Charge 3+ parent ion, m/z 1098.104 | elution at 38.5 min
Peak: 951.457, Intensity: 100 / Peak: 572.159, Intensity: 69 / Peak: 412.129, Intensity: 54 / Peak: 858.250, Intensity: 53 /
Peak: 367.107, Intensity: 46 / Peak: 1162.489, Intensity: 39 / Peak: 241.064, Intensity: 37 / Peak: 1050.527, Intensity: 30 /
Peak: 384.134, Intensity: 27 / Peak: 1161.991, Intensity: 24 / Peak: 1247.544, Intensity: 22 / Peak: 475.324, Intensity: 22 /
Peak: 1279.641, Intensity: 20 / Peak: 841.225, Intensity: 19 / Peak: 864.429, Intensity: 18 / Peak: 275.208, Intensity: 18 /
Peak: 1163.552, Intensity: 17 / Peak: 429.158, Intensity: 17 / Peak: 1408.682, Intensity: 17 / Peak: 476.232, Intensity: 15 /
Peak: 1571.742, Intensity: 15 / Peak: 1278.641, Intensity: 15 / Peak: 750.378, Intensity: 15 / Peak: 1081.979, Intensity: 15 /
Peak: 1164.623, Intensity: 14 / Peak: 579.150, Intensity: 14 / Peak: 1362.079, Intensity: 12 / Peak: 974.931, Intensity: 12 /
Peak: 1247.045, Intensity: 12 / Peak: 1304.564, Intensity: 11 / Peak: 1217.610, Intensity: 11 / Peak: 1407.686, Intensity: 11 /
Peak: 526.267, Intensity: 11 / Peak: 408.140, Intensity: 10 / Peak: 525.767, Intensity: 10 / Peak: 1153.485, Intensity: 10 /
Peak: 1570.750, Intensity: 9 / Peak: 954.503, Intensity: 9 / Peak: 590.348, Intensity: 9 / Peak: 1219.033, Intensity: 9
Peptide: C[Pyro-carbamidomethyl]PGNC[Carbamidomethyl]DNGLC[Carbamidomethyl]TNSC[Carbamidomethyl]EYEDLVSNC[Carbamidomethyl]DSLKK
Probability correct: 0.75
Measured neutral mass: 3291.290 Da
Peak identities: {"951.457": "y8+", "572.159": "b5+", "412.129": "b4+", "858.250": "b8+", "241.064": "b2+", "1050.527": "y9+", "384.134": "a4+", "475.324": "y4+", "1279.641": "y11+ isotope", "841.225": "b8-NH3+", "864.429": "y7+", "275.208": "y2+", "429.158": "int PGNC[Carbamidomethyl]", "1408.682": "y12+ isotope", "476.232": "y8++", "1571.742": "y13+ isotope", "1278.641": "y11+", "750.378": "y6+", "1407.686": "y12+", "526.267": "y9++ isotope", "408.140": "int YED", "525.767": "y9++", "1570.750": "y13+", "590.348": "y5+"}

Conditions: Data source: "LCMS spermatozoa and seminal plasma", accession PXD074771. Sample source (organism): Equus caballus. Experimental condition: material: seminal plasma. Proteolytic enzyme: trypsin. The instrument in this experiment was Q Exactive HF; ions were fragmented by HCD.